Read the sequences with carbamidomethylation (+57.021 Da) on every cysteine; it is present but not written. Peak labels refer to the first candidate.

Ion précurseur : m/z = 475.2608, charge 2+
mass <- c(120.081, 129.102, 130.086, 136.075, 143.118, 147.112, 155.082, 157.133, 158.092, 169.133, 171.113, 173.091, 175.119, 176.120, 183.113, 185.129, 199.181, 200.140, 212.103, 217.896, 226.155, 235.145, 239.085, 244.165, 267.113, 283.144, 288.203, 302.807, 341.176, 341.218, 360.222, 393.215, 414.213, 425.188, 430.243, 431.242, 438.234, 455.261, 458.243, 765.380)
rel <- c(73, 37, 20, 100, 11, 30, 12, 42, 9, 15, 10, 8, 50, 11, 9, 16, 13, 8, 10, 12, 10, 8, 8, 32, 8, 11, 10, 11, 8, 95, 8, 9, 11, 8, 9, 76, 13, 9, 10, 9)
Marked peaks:
147.112: y1
244.165: y2
341.218: y3
455.261: y4
185.129: b2
129.102: y1-H2O
130.086: y1-NH3
226.155: y2-H2O
438.234: y4-NH3
157.133: a2
212.103: int. NP
120.081: imm F
136.075: imm Y
ID: LAYFNPPK
Reliability: 99%
PTMs: none; Elemental formula: C47H68N10O11; Calculated monoisotopic mass: 948.5069 Da; Share of listed intensity explained: 57%; Cleavages seen: 5 of 7; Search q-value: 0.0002; Source protein: Lipopolysaccharide core biosynthesis glycosyl transferase (wabH, B4F126); Position in protein: 336-343; Residues the ladder does not order: L1-A2, Y3-F4

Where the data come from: Species listed for the study: Candida albicans and Proteus mirabilis HI4320. The sample: strain: HI4320; medium: KBM cell culture medium; treatment: none (unconditioned medium); time: 5 h. Enzyme used for proteolysis: trypsin. The measurements were made on Q Exactive HF.